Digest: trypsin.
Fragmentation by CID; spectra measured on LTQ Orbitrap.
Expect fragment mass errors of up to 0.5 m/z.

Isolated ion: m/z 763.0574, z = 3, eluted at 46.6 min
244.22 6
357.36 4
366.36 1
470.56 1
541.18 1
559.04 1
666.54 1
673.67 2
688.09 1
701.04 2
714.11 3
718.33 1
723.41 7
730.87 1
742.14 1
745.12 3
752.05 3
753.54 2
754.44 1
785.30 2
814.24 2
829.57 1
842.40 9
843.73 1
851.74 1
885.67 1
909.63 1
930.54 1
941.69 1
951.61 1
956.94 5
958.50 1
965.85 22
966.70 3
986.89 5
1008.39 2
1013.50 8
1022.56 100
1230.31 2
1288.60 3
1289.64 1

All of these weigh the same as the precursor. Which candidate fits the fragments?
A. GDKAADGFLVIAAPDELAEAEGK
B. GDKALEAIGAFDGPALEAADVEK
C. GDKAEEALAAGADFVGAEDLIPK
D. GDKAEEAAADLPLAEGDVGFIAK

Selected: C, GDKAEEALAAGADFVGAEDLIPK. Matched b and y ions: 2 for A, 3 for B, 22 for C and 4 for D.

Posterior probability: 99%
Ion assignments: y2 at 244.22 | y3 at 357.36 | y8 at 842.40 | b11 at 1013.50 | b15++ at 723.41 | b16++ at 752.05 | b20++ at 965.85 | b21++ at 1022.56 | b20-H2O++ at 956.94